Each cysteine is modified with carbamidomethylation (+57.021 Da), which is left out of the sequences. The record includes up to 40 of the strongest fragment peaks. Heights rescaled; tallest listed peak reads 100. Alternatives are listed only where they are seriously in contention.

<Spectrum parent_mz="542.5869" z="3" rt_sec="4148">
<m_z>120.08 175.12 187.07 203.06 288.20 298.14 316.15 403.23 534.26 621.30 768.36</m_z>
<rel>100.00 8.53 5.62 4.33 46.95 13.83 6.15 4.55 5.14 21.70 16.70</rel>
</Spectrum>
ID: DSLLQDGEFSMDLR
Certainty: 0.99
PTMs: none | Calculated mass: 1624.7403 Da | Mass error: -0.9 ppm | Intensity explained: 100% | Cleavages seen: 8 of 13 | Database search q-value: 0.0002 | Protein: Profilin-1 (PFN1, P07737) | Location: 76-89 | Taxon: Homo sapiens | Measured neutral mass: 1624.739 Da | Order not shown by the fragments: D1-S2, L4-E8
Peak annotations: 120.08: imm(F) | 175.12: y1 | 187.07: internal-GE | 203.06: b2 | 288.20: y2 | 298.14: b3-H2O | 316.15: b3 | 403.23: y3 | 534.26: y4 | 621.30: y5 | 768.36: y6

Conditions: Material from Homo sapiens was analysed. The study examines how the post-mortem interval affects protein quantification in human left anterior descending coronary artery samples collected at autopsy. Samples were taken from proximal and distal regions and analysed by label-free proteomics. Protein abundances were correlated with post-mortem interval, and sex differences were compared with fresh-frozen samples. Experimental condition: material: left anterior descending coronary artery, distal segment. Cleavage enzyme: trypsin. Instrument: Q Exactive HF (fragmentation by HCD).